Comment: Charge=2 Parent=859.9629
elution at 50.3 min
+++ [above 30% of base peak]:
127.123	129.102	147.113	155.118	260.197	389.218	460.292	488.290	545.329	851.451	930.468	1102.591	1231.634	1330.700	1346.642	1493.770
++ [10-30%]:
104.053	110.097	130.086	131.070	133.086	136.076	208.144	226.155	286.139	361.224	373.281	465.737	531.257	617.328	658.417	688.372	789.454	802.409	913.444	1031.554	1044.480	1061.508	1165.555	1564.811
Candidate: [Delta:H(2)C(2)]-KAYVEANQMLGDLIK
Posterior probability: 90%
Mods: an acetaldehyde adduct on the N-terminus | Monoisotopic mass: 1717.9073 Da | Mass error: +2.3 ppm | Share of listed intensity explained: 89% | Bonds covered: 13 of 14 | Neutral mass: 1717.911 Da | Residues the ladder does not order: G11-D12
Assigned peaks: y1 +K = 147.113 | y2 +I = 260.197 | y3 +L = 373.281 | y5 +GD = 545.329 | y6 +L = 658.417 | y7 +M = 789.454 | y9 +NQ = 1031.554 | y10 +A = 1102.591 | y12 +VE = 1330.700 | y13 +Y = 1493.770 | y14 +A = 1564.811 | b1 +[Delta:H(2)C(2)]-K = 155.118 | b2 +A = 226.155 | b3 +Y = 389.218 | b4 +V = 488.290 | b5 +E = 617.328 | b6 +A = 688.372 | b7 +N = 802.409 | b8 +Q = 930.468 | b8++ = 465.737 | b9 +M = 1061.508 | b9++ = 531.257 | b12 +LGD = 1346.642 | y1-H2O = 129.102 | y1-NH3 = 130.086 | b2-H2O = 208.144 | b8-NH3 = 913.444 | b9-NH3 = 1044.480 | a1 = 127.123 | a3 = 361.224 | a4 = 460.292 | prec-NH3++ = 851.451 | int. LGD = 286.139 | imm(M) = 104.053 | imm(Y) = 136.076

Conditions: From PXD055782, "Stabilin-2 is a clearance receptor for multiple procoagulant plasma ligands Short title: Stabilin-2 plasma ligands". organism=Homo sapiens. Cleavage enzyme: trypsin. Spectra were recorded on Q Exactive using HCD fragmentation.